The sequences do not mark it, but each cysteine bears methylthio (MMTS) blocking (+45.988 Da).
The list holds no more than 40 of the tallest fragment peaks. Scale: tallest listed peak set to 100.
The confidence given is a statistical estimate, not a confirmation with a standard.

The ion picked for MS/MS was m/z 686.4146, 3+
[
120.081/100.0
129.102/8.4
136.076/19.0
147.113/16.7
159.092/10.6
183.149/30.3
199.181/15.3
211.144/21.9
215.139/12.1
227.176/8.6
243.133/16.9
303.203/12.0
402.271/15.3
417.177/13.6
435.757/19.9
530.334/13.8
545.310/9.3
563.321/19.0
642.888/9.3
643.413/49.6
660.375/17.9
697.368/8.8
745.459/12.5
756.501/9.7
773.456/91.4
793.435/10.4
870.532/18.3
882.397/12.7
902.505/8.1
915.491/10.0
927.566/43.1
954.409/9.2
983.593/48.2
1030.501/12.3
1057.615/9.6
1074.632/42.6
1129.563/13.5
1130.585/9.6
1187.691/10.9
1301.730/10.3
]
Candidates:
  LPPGPTPLPIFGNILQVGVK (95%)
Precursor error: +6.5 ppm
Cleavages seen: 13 of 19
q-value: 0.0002
Residues the ladder does not order: L1-P2, P3-T6, P9-I10, G18-V19
Fragment ions:
mz,ion
120.081,imm(F)
773.456,b8
643.413,y6
983.593,b10
927.566,y9
1074.632,y10
183.149,a2
211.144,b2
563.321,b6
870.532,y8
660.375,b7
147.113,y1
199.181,int IL-CO
402.271,y4
530.334,y5
745.459,a8
303.203,y3
1187.691,b12
1301.730,b13
756.501,y7
1057.615,y10-NH3
545.310,b6-H2O
642.888,y12++
227.176,int IL
129.102,y1-H2O

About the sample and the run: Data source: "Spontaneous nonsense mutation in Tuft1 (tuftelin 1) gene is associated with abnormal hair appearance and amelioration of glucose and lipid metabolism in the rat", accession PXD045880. Organism of origin: Rattus norvegicus. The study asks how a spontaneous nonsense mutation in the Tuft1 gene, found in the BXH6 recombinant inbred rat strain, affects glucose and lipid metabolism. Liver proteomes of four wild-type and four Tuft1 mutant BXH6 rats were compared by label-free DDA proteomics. Sample conditions: strain: BXH6 recombinant inbred; material: liver; genotype: wild type. Digestion was done with trypsin. The instrument was Orbitrap Exploris 480, and the fragmentation method was HCD.